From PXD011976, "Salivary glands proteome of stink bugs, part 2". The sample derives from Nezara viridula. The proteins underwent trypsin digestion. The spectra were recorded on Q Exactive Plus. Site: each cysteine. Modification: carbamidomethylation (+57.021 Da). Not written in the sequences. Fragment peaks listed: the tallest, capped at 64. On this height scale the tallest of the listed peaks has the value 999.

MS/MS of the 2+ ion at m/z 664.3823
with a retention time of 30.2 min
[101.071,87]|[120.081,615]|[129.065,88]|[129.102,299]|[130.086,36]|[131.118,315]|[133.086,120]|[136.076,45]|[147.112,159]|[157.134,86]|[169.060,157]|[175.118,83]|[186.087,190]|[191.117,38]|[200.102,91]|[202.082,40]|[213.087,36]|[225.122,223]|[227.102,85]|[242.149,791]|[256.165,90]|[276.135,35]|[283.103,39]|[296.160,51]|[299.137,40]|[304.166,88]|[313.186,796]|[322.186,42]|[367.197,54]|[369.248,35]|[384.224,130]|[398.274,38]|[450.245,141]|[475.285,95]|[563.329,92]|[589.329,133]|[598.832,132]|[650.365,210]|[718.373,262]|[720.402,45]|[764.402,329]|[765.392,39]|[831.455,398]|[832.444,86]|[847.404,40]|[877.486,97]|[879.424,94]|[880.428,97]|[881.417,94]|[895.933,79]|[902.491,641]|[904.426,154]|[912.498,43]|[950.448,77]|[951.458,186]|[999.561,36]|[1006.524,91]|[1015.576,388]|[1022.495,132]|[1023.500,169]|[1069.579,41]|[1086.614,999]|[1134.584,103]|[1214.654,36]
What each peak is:
ion	m/z
Q immonium	101.071
y1-H2O	129.102
y1-NH3	130.086
y1	147.112
int(QA)	200.102
int(NS)	202.082
b2-NH3	225.122
b2	242.149
int(ALA)	256.165
b3-NH3	296.160
b3	313.186
int(ALAI)	369.248
int(QALA)	384.224
y4	475.285
y5	589.329
y11-H2O 2+	598.832
y6	718.373
y7	831.455
y8	902.491
y9	1015.576
y10-NH3	1069.579
y10	1086.614
Peptide call: IQALAIENSQLK
Conf.: 0.99
Modifications: none | Chemical formula: C58H102N16O19 | Calculated monoisotopic mass: 1326.7507 Da | Mass error: -0.5 ppm | Intensity explained: 56% | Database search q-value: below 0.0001 | Protein: Protein lava lamp-like (NEZAVI_LOCUS9771, A0A9P0HDU5)
Likely interfering peptide: GQNSNDDKQELNSLFQR/3 at m/z 664.98, with y1 175.118, b2 186.087, y3 450.245, y4 563.329, y5 650.365, y6 764.402, y7 877.486, y8 1006.524, y9 1134.584